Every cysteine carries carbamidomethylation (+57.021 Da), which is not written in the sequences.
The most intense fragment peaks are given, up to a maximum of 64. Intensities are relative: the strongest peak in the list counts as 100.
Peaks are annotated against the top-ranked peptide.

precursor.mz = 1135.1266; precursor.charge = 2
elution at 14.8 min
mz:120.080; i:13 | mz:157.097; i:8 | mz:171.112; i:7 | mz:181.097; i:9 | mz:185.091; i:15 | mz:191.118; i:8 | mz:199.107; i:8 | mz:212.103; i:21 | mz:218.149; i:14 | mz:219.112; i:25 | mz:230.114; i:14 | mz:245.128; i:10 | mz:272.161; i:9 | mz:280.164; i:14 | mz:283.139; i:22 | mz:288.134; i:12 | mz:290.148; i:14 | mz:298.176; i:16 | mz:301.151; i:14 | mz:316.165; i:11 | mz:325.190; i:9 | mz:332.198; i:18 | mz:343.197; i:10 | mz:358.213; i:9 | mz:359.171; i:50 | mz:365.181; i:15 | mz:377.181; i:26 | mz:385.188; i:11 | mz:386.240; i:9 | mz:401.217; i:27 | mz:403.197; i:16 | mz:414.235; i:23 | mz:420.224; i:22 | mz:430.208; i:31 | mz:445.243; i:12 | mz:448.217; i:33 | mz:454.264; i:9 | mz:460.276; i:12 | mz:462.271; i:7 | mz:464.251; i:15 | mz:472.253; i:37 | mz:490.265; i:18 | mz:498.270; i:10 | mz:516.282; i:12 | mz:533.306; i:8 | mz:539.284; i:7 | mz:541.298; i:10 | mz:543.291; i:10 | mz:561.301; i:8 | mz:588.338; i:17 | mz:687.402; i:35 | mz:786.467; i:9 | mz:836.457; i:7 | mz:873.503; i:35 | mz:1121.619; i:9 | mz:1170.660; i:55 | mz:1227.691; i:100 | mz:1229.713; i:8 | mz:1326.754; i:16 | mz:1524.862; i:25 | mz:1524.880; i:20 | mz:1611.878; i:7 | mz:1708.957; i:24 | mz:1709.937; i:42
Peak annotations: {"218.15": "y2+ +AK", "460.28": "y4+ +LE", "588.34": "y5+ +Q", "687.40": "y6+ +V", "786.47": "y7+ +V", "873.50": "y8+ +S", "1170.66": "y11+ +PSL", "1227.69": "y12+ +G", "1326.75": "y13+ +V", "1524.86": "y15+ +PT", "1611.88": "y16+ +S", "1708.96": "y17+ +P", "219.11": "b2+ +FA", "290.15": "b3+ +A", "377.18": "b4+ +S", "448.22": "b5+ +A", "561.30": "b6+ +L", "359.17": "b4-H2O+", "430.21": "b5-H2O+", "543.29": "b6-H2O+", "191.12": "a2+", "420.22": "a5+", "533.31": "a6+", "157.10": "internal-VG", "171.11": "internal-PT-CO", "181.10": "internal-PT-H2O", "185.09": "internal-PS", "199.11": "internal-PT", "212.10": "internal-AAS-H2O", "230.11": "internal-AAS", "272.16": "internal-SAL", "280.16": "internal-LPS-H2O", "298.18": "internal-LPS", "301.15": "internal-AASA", "343.20": "internal-ASAL", "414.24": "internal-SVVQ", "539.28": "internal-PSPTVG", "120.08": "F immonium"}
Sequence: FAASALPSPTVGPSLSVVQLEAK
How sure: very strong
Mass error: +0.9 ppm
Matched intensity: 67%
Neutral mass: 2268.239 Da
Order taken from the database: F1-A2, P9-T10, P13-L15, L20-E21, A22-K23

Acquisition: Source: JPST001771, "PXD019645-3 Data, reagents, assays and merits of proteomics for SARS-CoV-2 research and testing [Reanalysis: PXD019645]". Sample details: material: cells. Digestion protease: trypsin. Run on Orbitrap Fusion Lumos.